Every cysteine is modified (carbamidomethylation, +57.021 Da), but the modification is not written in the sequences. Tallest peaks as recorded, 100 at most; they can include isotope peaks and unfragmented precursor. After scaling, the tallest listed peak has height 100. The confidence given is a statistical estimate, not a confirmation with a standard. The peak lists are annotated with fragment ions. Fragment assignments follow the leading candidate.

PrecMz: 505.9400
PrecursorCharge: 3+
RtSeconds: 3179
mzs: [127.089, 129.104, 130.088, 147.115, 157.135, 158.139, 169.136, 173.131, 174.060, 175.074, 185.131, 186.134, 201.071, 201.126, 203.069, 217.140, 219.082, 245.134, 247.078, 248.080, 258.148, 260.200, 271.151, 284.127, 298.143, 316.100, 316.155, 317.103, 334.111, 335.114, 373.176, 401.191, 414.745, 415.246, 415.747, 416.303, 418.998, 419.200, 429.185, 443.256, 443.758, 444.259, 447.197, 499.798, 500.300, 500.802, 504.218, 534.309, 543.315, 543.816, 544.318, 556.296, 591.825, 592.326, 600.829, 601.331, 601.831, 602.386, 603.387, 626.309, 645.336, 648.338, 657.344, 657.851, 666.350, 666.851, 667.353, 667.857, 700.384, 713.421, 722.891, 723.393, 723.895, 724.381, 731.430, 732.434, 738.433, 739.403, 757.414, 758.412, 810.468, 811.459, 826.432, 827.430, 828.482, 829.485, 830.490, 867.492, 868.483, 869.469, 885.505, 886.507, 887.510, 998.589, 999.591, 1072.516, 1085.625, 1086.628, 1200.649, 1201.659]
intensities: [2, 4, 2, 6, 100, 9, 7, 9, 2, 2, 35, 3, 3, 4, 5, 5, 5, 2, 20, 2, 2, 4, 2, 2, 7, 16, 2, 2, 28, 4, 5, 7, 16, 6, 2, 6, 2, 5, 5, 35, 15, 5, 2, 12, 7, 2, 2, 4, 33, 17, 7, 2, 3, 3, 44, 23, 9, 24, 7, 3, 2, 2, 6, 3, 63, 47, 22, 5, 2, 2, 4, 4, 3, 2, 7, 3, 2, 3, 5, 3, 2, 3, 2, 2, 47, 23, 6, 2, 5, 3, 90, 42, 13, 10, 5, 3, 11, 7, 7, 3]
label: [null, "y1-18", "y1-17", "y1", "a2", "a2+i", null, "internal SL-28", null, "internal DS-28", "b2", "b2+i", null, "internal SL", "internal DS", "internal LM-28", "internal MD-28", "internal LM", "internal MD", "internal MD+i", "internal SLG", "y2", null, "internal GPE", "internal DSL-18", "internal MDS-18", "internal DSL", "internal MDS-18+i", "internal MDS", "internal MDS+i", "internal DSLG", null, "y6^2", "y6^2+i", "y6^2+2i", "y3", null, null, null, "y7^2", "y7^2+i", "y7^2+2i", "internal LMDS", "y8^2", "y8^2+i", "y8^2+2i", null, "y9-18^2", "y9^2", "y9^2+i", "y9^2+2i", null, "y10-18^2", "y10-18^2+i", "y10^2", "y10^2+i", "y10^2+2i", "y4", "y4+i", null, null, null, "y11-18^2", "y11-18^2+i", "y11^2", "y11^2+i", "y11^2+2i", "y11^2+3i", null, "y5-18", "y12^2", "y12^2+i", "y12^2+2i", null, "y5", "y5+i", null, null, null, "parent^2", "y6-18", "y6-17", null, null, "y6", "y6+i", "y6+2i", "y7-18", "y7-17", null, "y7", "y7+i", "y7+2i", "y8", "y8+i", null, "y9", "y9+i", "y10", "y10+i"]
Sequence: ALMDSLGPEWRLK, probability 99%
Modified residues: none
Chemical formula: C68H110N18O19S
Precursor error: +4.4 ppm
Intensity explained: 94%
Measured neutral mass: 1514.798 Da

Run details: Sampled organism(s): Homo sapiens. Proteolysis was carried out with trypsin. Precursor fragmentation: HCD.